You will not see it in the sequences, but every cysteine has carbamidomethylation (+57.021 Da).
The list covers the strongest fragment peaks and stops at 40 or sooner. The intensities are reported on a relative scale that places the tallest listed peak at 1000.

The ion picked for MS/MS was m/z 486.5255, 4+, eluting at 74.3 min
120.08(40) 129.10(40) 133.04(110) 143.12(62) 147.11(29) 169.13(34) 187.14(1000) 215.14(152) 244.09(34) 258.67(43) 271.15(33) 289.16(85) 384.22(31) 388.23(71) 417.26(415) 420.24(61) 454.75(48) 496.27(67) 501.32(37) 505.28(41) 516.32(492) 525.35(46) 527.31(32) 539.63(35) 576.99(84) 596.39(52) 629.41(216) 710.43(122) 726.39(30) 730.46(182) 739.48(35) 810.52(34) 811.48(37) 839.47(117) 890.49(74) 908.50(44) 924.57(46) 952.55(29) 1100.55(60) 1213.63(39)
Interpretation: TLLARALANECTLVGGRK (prob. 0.99)
Mods: only the fixed ones | Precursor mass error: -2.7 ppm | Matched intensity: 73% | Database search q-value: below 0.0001 | Protein: ATPase family AAA domain-containing protein 2-like isoform X1 (LOC113497829, A0A7E5VYJ1) | Location: 479-496 | Organism: Trichoplusia ni
Peak annotations: 147.11 y1 +K; 417.26 y4 +GGR; 516.32 y5 +V; 258.67 y5++; 629.41 y6 +L; 730.46 y7 +T; 890.49 y8 +C; 576.99 y16+++; 215.14 b2 +TL; 739.48 b7; 810.52 b8 +A; 924.57 b9 +N; 527.31 b10++ +E; 1213.63 b11 +C; 129.10 y1-H2O; 187.14 a2; 244.09 internal NE; 271.15 internal GGR; 133.04 imm. C(cam)

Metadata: Species of origin: Trichoplusia ni. Sample details: strain: High Five cells; material: purified recombinant human UBR4/KCMF1/CALM1 complex with copurified insect proteins; extract: HisTrap affinity and size-exclusion purification. Cleaved with trypsin. The peptide ions were fragmented by HCD; the mass spectrometer was Orbitrap Exploris 480.